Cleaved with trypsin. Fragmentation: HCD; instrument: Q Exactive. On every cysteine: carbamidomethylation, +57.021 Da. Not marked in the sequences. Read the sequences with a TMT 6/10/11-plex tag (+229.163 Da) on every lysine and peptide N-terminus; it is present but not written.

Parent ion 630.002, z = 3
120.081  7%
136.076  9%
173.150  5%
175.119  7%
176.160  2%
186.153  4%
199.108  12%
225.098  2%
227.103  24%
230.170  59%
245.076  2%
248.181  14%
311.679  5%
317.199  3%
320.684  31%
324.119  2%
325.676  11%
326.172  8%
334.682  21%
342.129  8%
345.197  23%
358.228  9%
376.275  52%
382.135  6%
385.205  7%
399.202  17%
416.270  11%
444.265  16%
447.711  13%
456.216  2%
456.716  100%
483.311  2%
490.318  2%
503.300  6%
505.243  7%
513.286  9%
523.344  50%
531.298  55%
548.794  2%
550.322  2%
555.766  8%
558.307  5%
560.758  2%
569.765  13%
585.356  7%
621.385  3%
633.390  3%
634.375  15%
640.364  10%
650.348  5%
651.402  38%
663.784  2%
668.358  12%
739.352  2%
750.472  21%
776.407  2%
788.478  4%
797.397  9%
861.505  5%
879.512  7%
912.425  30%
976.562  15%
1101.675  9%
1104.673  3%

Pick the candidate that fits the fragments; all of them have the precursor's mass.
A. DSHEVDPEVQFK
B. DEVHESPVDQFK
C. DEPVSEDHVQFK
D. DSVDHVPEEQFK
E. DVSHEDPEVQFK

Option E. Matched b and y ions by option: 13 for A, 4 for B, 7 for C, 5 for D and 17 for E.

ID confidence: secure, 99%
Ion assignments:
m/z 120.081: immonium F
m/z 199.108: internal-PE-CO
m/z 225.098: internal-SH
m/z 227.103: internal-PE
m/z 230.170: tag ion
m/z 245.076: internal-ED
m/z 317.199: a1
m/z 324.119: internal-EDP-H2O
m/z 325.676: b4-H2O²⁺
m/z 326.172: internal-PEV
m/z 334.682: b4²⁺
m/z 342.129: internal-EDP
m/z 345.197: b1
m/z 376.275: y1
m/z 382.135: internal-HED
m/z 399.202: b5²⁺
m/z 416.270: a2
m/z 444.265: b2
m/z 447.711: b6-H2O²⁺
m/z 456.716: b6²⁺
m/z 503.300: a3
m/z 505.243: b7²⁺
m/z 513.286: b3-H2O
m/z 523.344: y2
m/z 531.298: b3
m/z 560.758: b8-H2O²⁺
m/z 569.765: b8²⁺
m/z 633.390: y3-H2O
m/z 634.375: y3-NH3
m/z 640.364: a4
m/z 650.348: b4-H2O
m/z 651.402: y3
m/z 668.358: b4
m/z 750.472: y4
m/z 797.397: b5
m/z 861.505: y5-H2O
m/z 879.512: y5
m/z 912.425: b6
m/z 976.562: y6